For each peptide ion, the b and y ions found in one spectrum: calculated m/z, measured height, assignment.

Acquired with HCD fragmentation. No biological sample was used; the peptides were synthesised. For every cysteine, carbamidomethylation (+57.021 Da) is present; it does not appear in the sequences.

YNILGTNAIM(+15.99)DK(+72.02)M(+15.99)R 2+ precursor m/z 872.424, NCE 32
<peaks>
175.119, 195 = y1
278.114, 1000 = b2
322.154, 27 = y2
391.198, 397 = b3
504.282, 53 = b4
522.270, 75 = y3
592.276, 6 = y9++
620.787, 19 = y10++
733.871, 13 = y12++
776.394, 9 = b7
784.333, 34 = y5
897.417, 76 = y6
960.515, 9 = b9
968.454, 58 = y7
1082.497, 83 = y8
1183.545, 42 = y9
1222.577, 11 = b11
1240.566, 212 = y10
1353.650, 53 = y11
1569.729, 8 = b13
</peaks>

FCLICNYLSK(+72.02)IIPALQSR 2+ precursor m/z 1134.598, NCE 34
<peaks>
175.119, 339 = y1
262.151, 87 = y2
390.210, 111 = y3
503.294, 57 = y4
671.383, 1000 = y6
784.468, 365 = y7
897.552, 221 = y8
1097.668, 75 = y9
1184.700, 379 = y10
1297.784, 173 = y11
1460.847, 94 = y12
</peaks>

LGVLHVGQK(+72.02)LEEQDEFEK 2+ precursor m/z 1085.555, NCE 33
<peaks>
147.113, 961 = y1
270.181, 461 = b3
276.155, 246 = y2
423.224, 560 = y3
520.324, 906 = b5
552.266, 362 = y4
619.393, 628 = b6
667.293, 231 = y5
676.414, 219 = b7
688.383, 249 = b12++
874.447, 288 = b15++
924.395, 318 = y7
1004.589, 253 = b9
1053.437, 286 = y8
1117.673, 267 = b10
1166.521, 302 = y9
1551.717, 1000 = y12
1650.786, 365 = y13
</peaks>

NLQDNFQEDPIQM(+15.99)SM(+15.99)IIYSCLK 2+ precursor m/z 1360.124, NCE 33
<peaks>
147.113, 206 = y1
228.134, 853 = b2
260.197, 547 = y2
356.193, 1000 = b3
471.220, 406 = b4
585.263, 326 = b5
732.331, 869 = b6
1104.459, 429 = b9
</peaks>

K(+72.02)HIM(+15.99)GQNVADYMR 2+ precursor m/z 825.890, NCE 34
<peaks>
175.119, 84 = y1
306.159, 29 = y2
338.182, 1000 = b2
451.266, 297 = b3
469.223, 302 = y3
584.250, 52 = y4
598.302, 41 = b4
655.287, 85 = y5
725.832, 126 = y12++
754.355, 39 = y6
783.382, 56 = b6
868.398, 77 = y7
897.425, 25 = b7
996.457, 46 = y8
1053.478, 307 = y9
1182.557, 44 = b10
1200.514, 186 = y10
1313.598, 182 = y11
</peaks>

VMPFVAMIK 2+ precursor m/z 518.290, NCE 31
<peaks>
147.113, 189 = y1
231.116, 156 = b2
260.197, 21 = y2
391.237, 134 = y3
403.236, 689 = y7++
462.274, 203 = y4
468.756, 17 = y8++
561.343, 370 = y5
708.411, 360 = y6
805.464, 1000 = y7
</peaks>

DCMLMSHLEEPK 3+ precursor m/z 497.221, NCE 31
<peaks>
147.113, 676 = y1
244.166, 1000 = y2
276.065, 307 = b2
373.208, 22 = y3
376.701, 21 = y6++
407.105, 40 = b3
420.217, 241 = y7++
485.737, 221 = y8++
494.706, 28 = b8++
502.251, 83 = y4
520.189, 48 = b4
542.279, 248 = y9++
607.799, 170 = y10++
615.335, 183 = y5
651.230, 14 = b5
672.275, 9 = b11++
687.814, 77 = y11++
752.394, 103 = y6
839.426, 279 = y7
970.466, 122 = y8
1083.550, 46 = y9
</peaks>

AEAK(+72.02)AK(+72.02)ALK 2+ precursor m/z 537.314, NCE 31
<peaks>
147.113, 318 = y1
201.087, 972 = b2
236.624, 3 = b4++
260.197, 138 = y2
272.124, 131 = b3
331.234, 267 = y3
401.755, 165 = y6++
437.274, 212 = y7++
464.261, 2 = b8++
472.240, 133 = b4
501.795, 13 = y8++
531.350, 284 = y4
543.277, 22 = b5
602.387, 884 = y5
743.393, 18 = b6
802.503, 404 = y6
814.430, 20 = b7
873.540, 1000 = y7
927.515, 1 = b8
1002.583, 53 = y8
</peaks>

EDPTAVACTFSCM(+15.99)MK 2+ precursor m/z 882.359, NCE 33
<peaks>
147.113, 1000 = y1
245.077, 258 = b2
425.189, 218 = y3
514.214, 749 = b5
613.283, 557 = b6
684.320, 165 = b7
844.351, 182 = b8
</peaks>

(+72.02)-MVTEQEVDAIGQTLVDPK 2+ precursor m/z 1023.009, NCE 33
<peaks>
147.113, 219 = y1
244.166, 1000 = y2
359.193, 367 = y3
571.345, 115 = y5
857.473, 690 = y8
970.557, 187 = y9
1041.594, 119 = y10
1156.621, 215 = y11
1255.689, 186 = y12
</peaks>

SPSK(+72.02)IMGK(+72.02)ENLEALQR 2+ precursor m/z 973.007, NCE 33
<peaks>
175.119, 999 = y1
303.178, 714 = y2
416.262, 816 = y3
487.299, 1000 = y4
616.341, 845 = y5
843.468, 676 = y7
972.511, 443 = y8
973.502, 601 = b8
1102.545, 198 = b9
</peaks>

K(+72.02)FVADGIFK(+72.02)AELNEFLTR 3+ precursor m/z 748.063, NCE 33
<peaks>
175.119, 151 = y1
276.167, 195 = y2
348.192, 330 = b2
389.251, 149 = y3
390.206, 8 = y6++
447.260, 238 = b3
518.297, 122 = b4
536.319, 297 = y4
575.811, 36 = b9++
611.329, 15 = b10++
633.324, 132 = b5
646.846, 19 = y10++
665.362, 221 = y5
690.346, 117 = b6
720.380, 5 = y11++
732.393, 22 = b12++
779.405, 631 = y6
789.414, 26 = b13++
803.430, 271 = b7
805.433, 31 = y13++
892.489, 548 = y7
950.498, 211 = b8
1021.531, 645 = y8
1021.533, 645 = y17++
1034.536, 24 = b17++
1092.568, 1000 = y9
1150.614, 33 = b9
1221.651, 12 = b10
1292.684, 193 = y10
1350.694, 12 = b11
1439.753, 69 = y11
</peaks>